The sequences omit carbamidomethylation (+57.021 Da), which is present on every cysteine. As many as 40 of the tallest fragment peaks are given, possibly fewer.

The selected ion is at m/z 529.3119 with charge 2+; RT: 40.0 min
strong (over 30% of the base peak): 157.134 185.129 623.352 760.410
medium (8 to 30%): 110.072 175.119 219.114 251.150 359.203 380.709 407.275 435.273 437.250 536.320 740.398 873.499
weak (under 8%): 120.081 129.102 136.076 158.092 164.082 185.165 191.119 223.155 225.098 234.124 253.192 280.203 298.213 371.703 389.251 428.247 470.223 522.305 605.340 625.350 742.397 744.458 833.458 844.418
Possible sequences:
  ALLHSFTIR | 99%
Monoisotopic mass: 1056.6080 Da
Matched intensity: 86%
Bonds covered: 6 of 8
Protein match: Beta,beta-carotene 15,15'-dioxygenase (BCO1, Q9HAY6)
Marked peaks: immonium H (110.072) | immonium F (120.081) | a(2) (157.134) | y(1)-NH3 (158.092) | y(1) (175.119) | b(2) (185.129) | int. LH-CO (223.155) | int. HS (225.098) | int. LH (251.150) | b(3)-H2O (280.203) | b(3) (298.213) | y(6)-H2O^2 (371.703) | y(6)^2 (380.709) | y(3) (389.251) | a(4) (407.275) | y(7)-H2O^2 (428.247) | b(4) (435.273) | y(7)^2 (437.250) | b(5) (522.305) | y(4) (536.320) | y(5)-H2O (605.340) | y(5) (623.352) | y(6)-H2O (742.397) | y(6) (760.410) | y(7) (873.499)

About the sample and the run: Sample organism: Homo sapiens. For these spectra the fragmentation method was HCD.